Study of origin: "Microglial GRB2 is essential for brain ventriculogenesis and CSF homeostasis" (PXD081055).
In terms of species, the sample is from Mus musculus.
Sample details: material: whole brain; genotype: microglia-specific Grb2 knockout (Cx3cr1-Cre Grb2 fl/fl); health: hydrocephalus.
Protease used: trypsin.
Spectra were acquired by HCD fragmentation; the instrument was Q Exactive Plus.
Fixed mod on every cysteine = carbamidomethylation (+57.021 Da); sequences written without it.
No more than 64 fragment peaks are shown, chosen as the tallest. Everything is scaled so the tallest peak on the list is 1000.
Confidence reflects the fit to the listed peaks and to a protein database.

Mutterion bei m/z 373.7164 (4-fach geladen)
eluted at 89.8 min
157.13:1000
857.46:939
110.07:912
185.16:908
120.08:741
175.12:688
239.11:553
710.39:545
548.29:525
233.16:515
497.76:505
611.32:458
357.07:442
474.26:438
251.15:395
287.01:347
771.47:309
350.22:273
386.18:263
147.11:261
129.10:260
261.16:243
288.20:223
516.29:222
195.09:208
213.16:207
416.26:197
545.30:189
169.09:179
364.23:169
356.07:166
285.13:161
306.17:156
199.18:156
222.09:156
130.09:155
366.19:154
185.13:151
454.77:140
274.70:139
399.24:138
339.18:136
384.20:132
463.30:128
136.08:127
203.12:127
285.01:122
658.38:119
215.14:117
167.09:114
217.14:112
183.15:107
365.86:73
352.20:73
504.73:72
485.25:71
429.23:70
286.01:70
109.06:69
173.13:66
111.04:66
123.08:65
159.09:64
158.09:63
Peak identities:
175.12,y1 +R
474.26,y4 +VAE
611.32,y5 +H
306.17,y5^2+
710.39,y6 +V
857.46,y7 +F
429.23,y7^2+
497.76,y8^2+ +H
548.29,y9^2+ +T
365.86,y9^3+
185.13,b2 +AL
158.09,y1-NH3
157.13,a2
185.16,internal LV-CO
213.16,internal LV
215.14,internal IT
239.11,internal TH
285.13,internal HF
352.20,internal ITH
384.20,internal HFV
386.18,internal THF
485.25,internal THFV
110.07,immonium H
120.08,immonium F
Sequence: ALVITHFVHVAER (very strong, 99%)
Molecular formula: C69H110N20O17
Explained intensity: 58%
Backbone bonds with an ion: 8 of 12
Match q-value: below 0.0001
From protein: RAS guanyl-releasing protein 2 (Rasgrp2, Q9QUG9)
Residues: 221-233
Species: Mus musculus
Order not shown by the fragments: A1-L2, V3-I4, V10-E12